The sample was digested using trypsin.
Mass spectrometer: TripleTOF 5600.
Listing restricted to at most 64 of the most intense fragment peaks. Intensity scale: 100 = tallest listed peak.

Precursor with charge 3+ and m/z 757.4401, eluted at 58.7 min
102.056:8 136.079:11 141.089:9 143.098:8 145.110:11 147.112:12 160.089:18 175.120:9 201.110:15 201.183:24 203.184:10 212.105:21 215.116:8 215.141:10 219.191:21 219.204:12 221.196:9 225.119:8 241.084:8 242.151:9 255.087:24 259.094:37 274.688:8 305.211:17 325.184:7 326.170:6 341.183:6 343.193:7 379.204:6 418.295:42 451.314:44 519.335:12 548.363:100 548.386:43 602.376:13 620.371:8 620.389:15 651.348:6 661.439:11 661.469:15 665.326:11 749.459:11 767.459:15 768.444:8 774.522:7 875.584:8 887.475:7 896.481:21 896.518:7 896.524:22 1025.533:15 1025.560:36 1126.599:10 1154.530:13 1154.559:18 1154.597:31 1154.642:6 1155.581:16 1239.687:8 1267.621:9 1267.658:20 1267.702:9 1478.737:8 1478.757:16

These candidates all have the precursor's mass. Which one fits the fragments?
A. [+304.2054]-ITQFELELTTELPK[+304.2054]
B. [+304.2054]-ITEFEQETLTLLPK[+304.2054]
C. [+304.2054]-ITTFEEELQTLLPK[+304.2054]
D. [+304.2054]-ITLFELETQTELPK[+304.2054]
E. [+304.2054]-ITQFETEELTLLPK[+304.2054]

C, namely [+304.2054]-ITTFEEELQTLLPK[+304.2054].

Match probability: 99%
Assignments:
274.69  y2++
305.21  cleaved tag
325.18  int(LQT-H2O)
343.19  int(LQT)
418.30  b1
451.31  y1
519.34  b2
548.36  y2
602.38  b3-H2O
620.39  b3
661.44  y3
749.46  b4-H2O
767.46  b4
774.52  y4
875.58  y5
896.52  b5
1025.53  b6
1154.60  b7
1267.66  b8
1478.76  b10-H2O